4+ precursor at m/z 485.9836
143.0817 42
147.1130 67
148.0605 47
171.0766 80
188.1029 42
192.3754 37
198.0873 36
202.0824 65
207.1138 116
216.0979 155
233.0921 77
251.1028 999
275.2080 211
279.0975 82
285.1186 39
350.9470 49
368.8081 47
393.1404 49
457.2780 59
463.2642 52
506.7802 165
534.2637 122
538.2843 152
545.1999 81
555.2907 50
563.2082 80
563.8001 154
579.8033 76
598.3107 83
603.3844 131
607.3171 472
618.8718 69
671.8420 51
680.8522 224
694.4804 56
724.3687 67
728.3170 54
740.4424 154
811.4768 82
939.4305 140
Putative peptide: DYNTSFSNSNAHKAEKK
How sure: confident
PTMs: none
Error: +1.5 ppm
Matched intensity: 73%
Protein match: Semaphorin-6D (Sema6d, Q76KF0)
Position in protein: 836-852
Taxon: Mus musculus
Fragment annotation:
143.0817 42 n/a
147.1130 67 y1
148.0605 47 n/a
171.0766 80 n/a
188.1029 42 int NT-CO
192.3754 37 n/a
198.0873 36 int NT-H2O
202.0824 65 int SN
207.1138 116 n/a
216.0979 155 int NT
233.0921 77 n/a
251.1028 999 a2
275.2080 211 y2
279.0975 82 b2
285.1186 39 n/a
350.9470 49 n/a
368.8081 47 n/a
393.1404 49 b3
457.2780 59 y4-H2O
463.2642 52 y8^2
506.7802 165 y9^2
534.2637 122 n/a
538.2843 152 n/a
545.1999 81 n/a
555.2907 50 y10-NH3^2
563.2082 80 b5-H2O
563.8001 154 y10^2
579.8033 76 n/a
598.3107 83 y11-H2O^2
603.3844 131 y5
607.3171 472 y11^2
618.8718 69 n/a
671.8420 51 y12-H2O^2
680.8522 224 y12^2
694.4804 56 n/a
724.3687 67 y13^2
728.3170 54 n/a
740.4424 154 y6
811.4768 82 y7
939.4305 140 n/a

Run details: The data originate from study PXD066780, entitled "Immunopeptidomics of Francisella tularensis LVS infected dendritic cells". The experiment did not involve protease digestion of the sample. The experiment used Q Exactive as its mass spectrometer.